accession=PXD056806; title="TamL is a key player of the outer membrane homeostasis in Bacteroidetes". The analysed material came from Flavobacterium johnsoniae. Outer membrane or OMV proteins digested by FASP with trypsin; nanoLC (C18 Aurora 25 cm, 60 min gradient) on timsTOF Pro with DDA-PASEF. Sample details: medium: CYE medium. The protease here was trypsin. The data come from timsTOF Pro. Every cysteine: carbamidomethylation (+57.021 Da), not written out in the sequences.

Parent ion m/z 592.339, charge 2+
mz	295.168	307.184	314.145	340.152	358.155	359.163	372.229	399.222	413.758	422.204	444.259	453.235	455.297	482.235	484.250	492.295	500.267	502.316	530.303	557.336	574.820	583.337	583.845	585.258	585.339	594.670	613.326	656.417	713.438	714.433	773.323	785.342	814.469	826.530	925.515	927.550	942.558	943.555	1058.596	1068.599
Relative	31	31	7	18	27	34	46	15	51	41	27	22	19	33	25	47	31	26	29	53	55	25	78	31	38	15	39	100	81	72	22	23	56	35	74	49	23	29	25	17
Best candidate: EIDLGVGKPQK 99%
Elemental formula: C52H90N14O17; Protein match: Uncharacterized protein (Fjoh_3723, A5FDI8); Location: 71-81; Species: Flavobacterium johnsoniae
Fragment assignments: 340.152 (b3-H2O) | 358.155 (b3) | 372.229 (y3) | 413.758 (y8 2+) | 453.235 (b4-H2O) | 557.336 (y5) | 583.337 (parent-H2O 2+) | 656.417 (y6) | 713.438 (y7) | 826.530 (y8)